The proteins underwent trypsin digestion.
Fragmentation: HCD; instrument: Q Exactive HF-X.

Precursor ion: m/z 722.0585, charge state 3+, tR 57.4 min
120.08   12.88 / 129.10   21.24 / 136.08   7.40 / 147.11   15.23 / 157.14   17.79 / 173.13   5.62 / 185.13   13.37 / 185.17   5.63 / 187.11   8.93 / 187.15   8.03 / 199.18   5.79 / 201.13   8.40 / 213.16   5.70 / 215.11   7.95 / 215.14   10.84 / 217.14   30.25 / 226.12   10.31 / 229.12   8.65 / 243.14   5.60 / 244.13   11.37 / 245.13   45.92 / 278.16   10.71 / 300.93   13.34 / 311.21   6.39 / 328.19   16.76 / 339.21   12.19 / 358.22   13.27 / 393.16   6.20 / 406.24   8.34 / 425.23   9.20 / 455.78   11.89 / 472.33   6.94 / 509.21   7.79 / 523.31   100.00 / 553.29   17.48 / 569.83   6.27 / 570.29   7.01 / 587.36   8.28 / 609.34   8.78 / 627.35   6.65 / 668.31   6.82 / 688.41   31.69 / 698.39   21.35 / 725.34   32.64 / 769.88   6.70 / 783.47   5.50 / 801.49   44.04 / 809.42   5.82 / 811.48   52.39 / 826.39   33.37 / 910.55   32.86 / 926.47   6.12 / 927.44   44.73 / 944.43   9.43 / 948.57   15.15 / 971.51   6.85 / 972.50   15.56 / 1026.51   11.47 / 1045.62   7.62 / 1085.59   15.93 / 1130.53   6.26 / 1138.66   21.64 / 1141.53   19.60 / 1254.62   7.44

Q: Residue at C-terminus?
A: K (lysine).

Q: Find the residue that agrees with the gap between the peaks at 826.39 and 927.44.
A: For a gap of 101.05, the match is threonine (T), with residue mass 101.05.

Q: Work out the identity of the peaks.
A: 147.11 -> y1; 278.16 -> y2; 425.23 -> y3; 553.29 -> y5; 668.31 -> y6; 725.34 -> y7; 826.39 -> y8; 927.44 -> y9; 1026.51 -> y10; 1141.53 -> y11; 1254.62 -> y12; 926.47 -> y19^2; 627.35 -> b7; 698.39 -> b8; 811.48 -> b9; 406.24 -> b9^2; 910.55 -> b10; 455.78 -> b10^2; 1138.66 -> b12; 569.83 -> b12^2; 129.10 -> y1-H2O; 609.34 -> b7-H2O; 328.19 -> internal VLD; 120.08 -> F immonium

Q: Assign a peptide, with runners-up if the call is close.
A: KIAAGADAIVLDVTTGDGAFMK
ID confidence: very strong

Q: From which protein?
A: Pyrimidine-nucleoside phosphorylase (MX635_00300, A0AAW8R504, Carnobacterium divergens), residues 188 to 209; it is shared, with other genes numbering 2.

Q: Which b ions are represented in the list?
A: b7, b8, b9, b10 and b12.

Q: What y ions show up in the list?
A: y1, y2, y3, y5, y6, y7, y8, y9, y10, y11, y12 and y19.